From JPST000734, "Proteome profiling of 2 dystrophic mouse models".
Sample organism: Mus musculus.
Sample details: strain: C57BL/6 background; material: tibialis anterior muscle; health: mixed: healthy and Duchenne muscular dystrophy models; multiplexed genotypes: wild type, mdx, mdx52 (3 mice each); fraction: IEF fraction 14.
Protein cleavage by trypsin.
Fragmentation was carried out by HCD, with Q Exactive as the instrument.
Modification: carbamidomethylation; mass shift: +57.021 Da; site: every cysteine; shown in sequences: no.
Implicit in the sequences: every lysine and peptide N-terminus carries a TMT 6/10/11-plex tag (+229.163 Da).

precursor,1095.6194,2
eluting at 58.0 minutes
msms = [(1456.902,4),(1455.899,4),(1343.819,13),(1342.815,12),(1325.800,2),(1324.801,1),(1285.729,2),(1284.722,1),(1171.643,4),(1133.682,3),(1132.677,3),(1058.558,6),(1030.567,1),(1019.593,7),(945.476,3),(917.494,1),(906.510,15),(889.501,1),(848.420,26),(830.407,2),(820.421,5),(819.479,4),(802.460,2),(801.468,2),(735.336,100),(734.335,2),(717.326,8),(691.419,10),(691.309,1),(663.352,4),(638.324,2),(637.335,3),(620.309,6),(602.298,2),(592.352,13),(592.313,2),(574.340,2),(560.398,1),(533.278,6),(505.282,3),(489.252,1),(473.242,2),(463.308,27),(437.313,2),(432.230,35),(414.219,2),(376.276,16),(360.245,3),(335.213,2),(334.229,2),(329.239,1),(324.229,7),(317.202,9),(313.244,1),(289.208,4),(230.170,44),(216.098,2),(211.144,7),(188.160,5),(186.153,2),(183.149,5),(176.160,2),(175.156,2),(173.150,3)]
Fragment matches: internal IP-28 183.149, internal IP 211.144, internal SQ 216.098, cleaved tag 230.170, a1 289.208, b1 317.202, internal IPL 324.229, y1 376.276, b2-18 414.219, b2 432.230, internal IPLL 437.313, y2 463.308, a3 505.282, b3 533.278, y3-18 574.340, a4 592.313, y3 592.352, b4-18 602.298, b4 620.309, y4 691.419, b5-18 717.326, b5 735.336, y5-18 801.468, y5 819.479, a6 820.421, b6-18 830.407, b6 848.420, y6 906.510, b7 945.476, y7 1019.593, a8 1030.567, b8 1058.558, y8 1132.677, y8+i 1133.682, b9 1171.643, b10 1284.722, b10+i 1285.729, y10-18 1324.801, y10-17 1325.800, y10 1342.815, y10+i 1343.819, y11 1455.899, y11+i 1456.902
Candidates:
1. SDTSDIPLLLSQVESK - 0.99
Modified residues: only the fixed ones
Calculated mass: 2189.2197 Da
Matched intensity: 90%
Bonds covered: 15 of 15
Source protein: Protein FAM98B (Fam98b, Q80VD1)
Residues whose order the peaks leave open: none